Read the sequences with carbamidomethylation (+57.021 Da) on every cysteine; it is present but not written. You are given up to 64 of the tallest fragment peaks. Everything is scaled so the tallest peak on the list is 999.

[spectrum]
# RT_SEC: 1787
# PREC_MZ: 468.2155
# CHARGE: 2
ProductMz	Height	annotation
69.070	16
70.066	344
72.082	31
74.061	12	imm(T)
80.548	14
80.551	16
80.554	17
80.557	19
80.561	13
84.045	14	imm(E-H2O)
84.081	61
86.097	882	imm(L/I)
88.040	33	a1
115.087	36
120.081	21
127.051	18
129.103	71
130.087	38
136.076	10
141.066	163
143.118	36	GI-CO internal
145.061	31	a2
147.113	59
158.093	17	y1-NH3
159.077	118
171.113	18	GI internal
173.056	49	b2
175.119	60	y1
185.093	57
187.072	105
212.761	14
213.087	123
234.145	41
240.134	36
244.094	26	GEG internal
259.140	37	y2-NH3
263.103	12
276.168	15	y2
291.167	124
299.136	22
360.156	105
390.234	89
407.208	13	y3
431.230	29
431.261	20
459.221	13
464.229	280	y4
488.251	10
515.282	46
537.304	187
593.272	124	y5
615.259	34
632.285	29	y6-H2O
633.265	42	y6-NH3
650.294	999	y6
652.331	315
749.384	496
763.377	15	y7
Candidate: DGIGEGMTR - 99%
PTMs: none; Molecular formula: C36H62N12O15S; Precursor mass error: -1.5 ppm; Bond coverage: 7 of 8; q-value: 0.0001; Neutral mass: 934.416 Da; Order taken from the database: D1-G2
Likely interfering peptide: ADPDFVGSK (2+), giving y1 147.113, b2 187.072, y2 234.145, y3 291.167, y4 390.234, y5 537.304, y6 652.331, y7 749.384

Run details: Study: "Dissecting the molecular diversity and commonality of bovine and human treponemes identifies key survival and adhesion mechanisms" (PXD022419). Sample details: organism: Treponema phagedenis; material: cell pellet. Digested with trypsin. The instrument was Q Exactive.